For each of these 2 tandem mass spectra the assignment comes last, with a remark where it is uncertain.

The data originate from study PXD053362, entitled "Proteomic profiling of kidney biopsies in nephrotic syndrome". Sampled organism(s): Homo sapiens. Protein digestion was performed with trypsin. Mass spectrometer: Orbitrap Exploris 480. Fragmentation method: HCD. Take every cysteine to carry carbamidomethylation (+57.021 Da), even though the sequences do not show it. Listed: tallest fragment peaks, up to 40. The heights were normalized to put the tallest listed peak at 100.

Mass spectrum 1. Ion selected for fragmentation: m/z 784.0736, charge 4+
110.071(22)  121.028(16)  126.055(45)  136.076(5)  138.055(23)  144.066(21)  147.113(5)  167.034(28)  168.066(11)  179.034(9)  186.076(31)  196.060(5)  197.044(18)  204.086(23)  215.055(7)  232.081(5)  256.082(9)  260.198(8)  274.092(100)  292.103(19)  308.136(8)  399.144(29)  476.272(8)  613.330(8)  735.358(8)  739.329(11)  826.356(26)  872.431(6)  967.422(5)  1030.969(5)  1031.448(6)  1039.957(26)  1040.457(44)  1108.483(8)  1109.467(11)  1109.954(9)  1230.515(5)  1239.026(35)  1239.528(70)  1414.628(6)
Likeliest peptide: TCHPEYFQCTSGHCVHSELK with O-linked sugar of composition HexNAc1Hex1NeuAc1 (+656.228 Da) (unlocalised) [0.90]
Neutral mass: 3132.265 Da
Peak labels: 274.092 = oxonium NeuAc-H2O, 1239.528 = Y0++ iso1, 1040.457 = y(17)++ iso1, 1239.026 = Y0++, 186.076 = oxonium HexNAc-H2O, 399.144 = b(3)+, 826.356 = Y0+++, 1039.957 = y(17)++, 204.086 = oxonium HexNAc, 138.055 = oxonium HexNAc fragment, 110.071 = imm(H), 144.066 = oxonium HexNAc fragment, 292.103 = oxonium NeuAc, 168.066 = oxonium HexNAc-2H2O, 739.329 = y(18)+++, 1108.483 = y(18)++, 260.198 = y(2)+, 476.272 = y(4)+, 613.330 = y(5)+, 872.431 = y(7)+, 1414.628 = y(12)+, 1031.448 = y(17)-NH3++, 136.076 = imm(Y), 147.113 = y(1)+

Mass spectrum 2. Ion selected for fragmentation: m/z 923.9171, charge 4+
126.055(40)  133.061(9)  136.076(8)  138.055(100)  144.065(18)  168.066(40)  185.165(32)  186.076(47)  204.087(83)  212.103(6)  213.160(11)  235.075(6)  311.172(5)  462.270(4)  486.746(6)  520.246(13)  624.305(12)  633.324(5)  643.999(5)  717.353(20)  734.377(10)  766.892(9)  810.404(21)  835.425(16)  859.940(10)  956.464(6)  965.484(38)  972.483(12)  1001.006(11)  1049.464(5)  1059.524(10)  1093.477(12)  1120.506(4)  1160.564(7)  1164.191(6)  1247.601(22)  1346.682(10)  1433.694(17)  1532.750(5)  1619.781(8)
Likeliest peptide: unassigned
Neutral mass: 3691.639 Da